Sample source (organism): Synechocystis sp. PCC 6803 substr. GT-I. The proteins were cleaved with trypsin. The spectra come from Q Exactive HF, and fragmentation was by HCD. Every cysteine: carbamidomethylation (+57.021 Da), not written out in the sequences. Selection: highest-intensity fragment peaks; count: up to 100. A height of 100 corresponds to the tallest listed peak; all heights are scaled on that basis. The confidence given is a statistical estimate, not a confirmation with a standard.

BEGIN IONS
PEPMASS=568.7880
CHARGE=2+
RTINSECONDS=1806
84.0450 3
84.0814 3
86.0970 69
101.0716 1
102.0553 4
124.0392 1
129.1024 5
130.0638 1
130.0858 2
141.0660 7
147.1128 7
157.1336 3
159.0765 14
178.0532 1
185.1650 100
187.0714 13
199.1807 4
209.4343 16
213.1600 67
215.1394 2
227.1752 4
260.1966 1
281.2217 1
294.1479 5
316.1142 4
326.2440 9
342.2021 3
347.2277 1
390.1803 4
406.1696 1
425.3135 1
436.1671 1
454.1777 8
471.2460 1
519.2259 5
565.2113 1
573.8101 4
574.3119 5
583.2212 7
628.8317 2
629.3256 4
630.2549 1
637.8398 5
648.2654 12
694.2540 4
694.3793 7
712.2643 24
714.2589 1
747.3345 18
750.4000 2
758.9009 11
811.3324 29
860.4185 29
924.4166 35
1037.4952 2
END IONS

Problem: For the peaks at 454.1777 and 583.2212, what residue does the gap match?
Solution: With a residue mass of 129.0426, glutamate (E) matches the gap of 129.0435.

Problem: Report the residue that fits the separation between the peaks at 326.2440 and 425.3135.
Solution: The spacing comes out at 99.0695. That corresponds to valine (V), residue mass 99.0684.

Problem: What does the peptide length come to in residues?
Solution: Its length is 9 residues.

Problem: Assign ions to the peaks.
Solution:
y1 +K 147.1128
y2 +M[Oxidation] 294.1479
y3 +C 454.1777
y4 +E 583.2212
y5 +E 712.2643
y6 +V 811.3324
y6^2+ 406.1696
y7 +I 924.4166
y8 +I 1037.4952
b2 +VI 213.1600
b3 +I 326.2440
b4 +V 425.3135
y1-H2O 129.1024
y1-NH3 130.0858
y3-CH4SO 390.1803
y3-H2O 436.1671
y4-CH4SO 519.2259
y4-H2O 565.2113
y5-CH4SO 648.2654
y5-H2O 694.2540
y6-CH4SO 747.3345
y7-CH4SO 860.4185
a2 185.1650
II-CO internal 199.1807
II internal 227.1752
IVE internal 342.2021
IVEE internal 471.2460
imm(E-H2O) 84.0450
imm(K-NH3) 84.0814
imm(L/I) 86.0970
imm(E) 102.0553

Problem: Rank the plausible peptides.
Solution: VIIVEECM[Oxidation]K (prob. 0.99)